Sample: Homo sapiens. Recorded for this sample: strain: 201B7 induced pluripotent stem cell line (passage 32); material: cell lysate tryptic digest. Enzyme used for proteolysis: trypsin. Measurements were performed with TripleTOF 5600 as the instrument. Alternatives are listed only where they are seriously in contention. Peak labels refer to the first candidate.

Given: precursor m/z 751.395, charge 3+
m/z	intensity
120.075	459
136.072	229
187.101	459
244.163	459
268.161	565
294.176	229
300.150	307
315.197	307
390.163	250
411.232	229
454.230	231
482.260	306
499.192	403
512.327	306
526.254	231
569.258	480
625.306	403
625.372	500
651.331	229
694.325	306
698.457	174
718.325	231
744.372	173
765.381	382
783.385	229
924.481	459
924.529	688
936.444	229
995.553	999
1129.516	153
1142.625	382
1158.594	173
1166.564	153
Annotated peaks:
244.163 → y2
315.197 → y3
625.372 → y6
924.529 → y9
995.553 → y10
1142.625 → y11
411.232 → b4
482.260 → b5
454.230 → internal ELNP
526.254 → internal PVAEE
Best match: DVPVAEEVSALFAGELNPVAPK
P(correct): 0.90
Modifications: none
Formula: C102H162N24O33
Matched intensity: 38%
Bonds covered: 8 of 21
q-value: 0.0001
From protein: AP-3 complex subunit delta-1 (AP3D1, O14617)
Location: 589-610
Taxon: Homo sapiens
Stretches of unproven order: D1-V4, E6-L11, G14-L16, N17-V19, P21-K22